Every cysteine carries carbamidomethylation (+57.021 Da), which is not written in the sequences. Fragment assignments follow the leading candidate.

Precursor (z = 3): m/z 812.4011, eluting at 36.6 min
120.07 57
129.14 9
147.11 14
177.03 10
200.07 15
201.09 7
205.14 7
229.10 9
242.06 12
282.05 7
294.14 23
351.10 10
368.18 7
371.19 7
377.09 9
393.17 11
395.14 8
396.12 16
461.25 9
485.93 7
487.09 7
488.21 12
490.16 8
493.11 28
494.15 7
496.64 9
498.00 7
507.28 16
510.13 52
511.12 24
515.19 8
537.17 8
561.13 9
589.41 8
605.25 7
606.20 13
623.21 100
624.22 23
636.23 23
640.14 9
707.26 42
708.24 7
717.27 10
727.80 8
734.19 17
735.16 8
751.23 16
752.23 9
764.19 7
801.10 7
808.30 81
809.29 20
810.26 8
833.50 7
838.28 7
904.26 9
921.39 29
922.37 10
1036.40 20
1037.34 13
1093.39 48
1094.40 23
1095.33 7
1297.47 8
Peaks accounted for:
| m/z | ion |
|---|---|
| 147.11 | y1 +K |
| 294.14 | y2 +F |
| 393.17 | y3 +V |
| 507.28 | y4 +N |
| 636.23 | y5 +E |
| 707.26 | y6 +A |
| 808.30 | y7 +T |
| 921.39 | y8 +I |
| 1036.40 | y9 +D |
| 1093.39 | y10 +G |
| 1297.47 | y12 +GF |
| 282.05 | b3 +[Gln->pyro-Glu]-QGL |
| 396.12 | b4 +N |
| 510.13 | b5 +N |
| 623.21 | b6 +L |
| 751.23 | b7 +Q |
| 838.28 | b8 +S |
| 490.16 | y4-NH3 |
| 493.11 | b5-NH3 |
| 605.25 | b6-H2O |
| 606.20 | b6-NH3 |
| 734.19 | b7-NH3 |
| 589.41 | b12-H2O++ |
| 368.18 | a4 |
| 120.07 | imm. F |
| 494.15 | b5-NH3 isotope |
| 511.12 | b5 isotope |
| 624.22 | b6 isotope |
| 708.24 | y6 isotope |
| 735.16 | b7-NH3 isotope |
| 752.23 | b7 isotope |
| 809.29 | y7 isotope |
| 1037.34 | y9 isotope |
| 1094.40 | y10 isotope |
Top hit: [Gln->pyro-Glu]-QGLNNLQSTAQGFGDITAENVFK - high
PTMs: cyclisation to pyroglutamate on the N-terminus; Elemental formula: C106H163N29O37; Calculated monoisotopic mass: 2434.1765 Da; Precursor mass error: +2.1 ppm; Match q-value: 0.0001; From protein: Replication factor C subunit 2 (RfC4, P53034); Protein positions: 211-233; Organism: Drosophila melanogaster; Order not fixed by the main ion series: Q1-L3, T9-Q11, G12-F13

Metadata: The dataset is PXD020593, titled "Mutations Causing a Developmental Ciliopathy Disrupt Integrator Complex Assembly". Organisms in this study: Drosophila melanogaster and Homo sapiens. Enzyme used for proteolysis: trypsin. MS/MS acquired on Orbitrap Fusion. Fragment m/z values are accurate only to about 0.5.